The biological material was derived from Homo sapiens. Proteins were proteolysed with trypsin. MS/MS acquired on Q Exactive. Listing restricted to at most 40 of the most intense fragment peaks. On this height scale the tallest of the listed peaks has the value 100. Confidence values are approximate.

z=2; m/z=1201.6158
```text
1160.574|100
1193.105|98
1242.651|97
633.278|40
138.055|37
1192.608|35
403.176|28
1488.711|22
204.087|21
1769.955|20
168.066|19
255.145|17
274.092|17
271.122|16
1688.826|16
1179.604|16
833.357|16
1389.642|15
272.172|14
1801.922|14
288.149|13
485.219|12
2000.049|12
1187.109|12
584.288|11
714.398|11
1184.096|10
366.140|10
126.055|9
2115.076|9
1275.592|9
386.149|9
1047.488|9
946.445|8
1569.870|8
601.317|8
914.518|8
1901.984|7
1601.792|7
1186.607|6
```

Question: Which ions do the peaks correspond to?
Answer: 272.172 (y2), 633.278 (y5), 833.357 (y7), 946.445 (y8), 1047.488 (y9), 1160.574 (y10), 1275.592 (y11), 1389.642 (y12), 1488.711 (y13), 1601.792 (y14), 1688.826 (y15), 1801.922 (y16), 2000.049 (y18), 2115.076 (y19), 288.149 (b2), 403.176 (b3), 601.317 (b5), 714.398 (b6), 914.518 (b8), 1242.651 (b11), 1569.870 (b14), 1769.955 (b16), 255.145 (y2-NH3), 271.122 (b2-NH3), 386.149 (b3-NH3), 485.219 (b4-NH3), 584.288 (b5-NH3), 1192.608 (prec-H2O^2+), 1193.105 (prec-NH3^2+)

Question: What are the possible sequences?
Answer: MRDVVLSIVNDLTIAESNC(cam)PR [0.99]

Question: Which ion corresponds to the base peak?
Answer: m/z 1160.574 is identified as y10, representing the last 10 residues (LTIAESNCPR), charge 1+.